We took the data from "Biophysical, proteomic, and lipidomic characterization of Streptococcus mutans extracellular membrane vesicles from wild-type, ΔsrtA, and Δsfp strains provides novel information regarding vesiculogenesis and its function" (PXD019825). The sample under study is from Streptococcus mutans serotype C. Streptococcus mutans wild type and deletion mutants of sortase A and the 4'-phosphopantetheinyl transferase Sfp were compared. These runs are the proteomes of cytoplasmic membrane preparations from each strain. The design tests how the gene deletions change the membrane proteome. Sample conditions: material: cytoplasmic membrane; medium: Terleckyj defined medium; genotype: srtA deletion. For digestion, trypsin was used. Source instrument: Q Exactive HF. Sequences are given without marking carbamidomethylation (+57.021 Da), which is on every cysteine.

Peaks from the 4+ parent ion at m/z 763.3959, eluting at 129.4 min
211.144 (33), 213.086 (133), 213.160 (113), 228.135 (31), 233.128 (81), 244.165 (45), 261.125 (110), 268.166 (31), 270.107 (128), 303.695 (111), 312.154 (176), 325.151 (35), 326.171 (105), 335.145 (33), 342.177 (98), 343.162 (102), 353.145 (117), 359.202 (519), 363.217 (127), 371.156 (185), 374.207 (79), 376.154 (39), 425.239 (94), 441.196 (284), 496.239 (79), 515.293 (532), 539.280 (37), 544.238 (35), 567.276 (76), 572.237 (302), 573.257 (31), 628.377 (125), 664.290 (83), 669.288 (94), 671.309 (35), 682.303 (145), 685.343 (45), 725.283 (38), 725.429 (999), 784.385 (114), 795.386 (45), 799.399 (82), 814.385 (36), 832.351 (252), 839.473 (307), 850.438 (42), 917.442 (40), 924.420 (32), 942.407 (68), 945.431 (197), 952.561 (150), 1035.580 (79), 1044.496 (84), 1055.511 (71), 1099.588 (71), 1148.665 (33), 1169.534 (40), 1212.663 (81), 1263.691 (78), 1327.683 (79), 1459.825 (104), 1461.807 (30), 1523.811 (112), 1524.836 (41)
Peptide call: IVPVEDMPYLPDGTPVDIM(ox)LNPLGVPSR
How sure: 0.90
Other contenders: nothing close
PTMs: oxidation on M19 | Formula: C137H220N32O42S2 | Theoretical neutral mass: 3049.5504 Da | Bonds covered: 13 of 27 | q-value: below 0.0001 | From protein: DNA-directed RNA polymerase subunit beta (rpoB, Q8DS46) | Residues: 934-961 | Organism: Streptococcus mutans | Order not shown by the fragments: I1-V2, P3-M7, P8-Y9, L10-T14, P15-V16, G24-V25, P26-R28
Peak assignments: 359.202 y3; 515.293 y5; 628.377 y6; 725.429 y7; 363.217 y7^2; 839.473 y8; 952.561 y9; 1099.588 y10; 1212.663 y11; 1327.683 y12; 1523.811 y14; 213.160 b2; 784.385 b7; 1044.496 b9; 342.177 y3-NH3; 1459.825 y14-CH4SO; 211.144 internal LP; 213.086 internal PD; 228.135 internal LN; 261.125 internal IM(ox); 268.166 internal PLG; 270.107 internal PDG; 312.154 internal PVD; 326.171 internal PVE; 371.156 internal PDGT; 374.207 internal PYL; 376.154 internal DIM(ox); 425.239 internal VPVE; 441.196 internal PVED; 567.276 internal PDGTPV; 572.237 internal PVEDM; 669.288 internal PVEDMP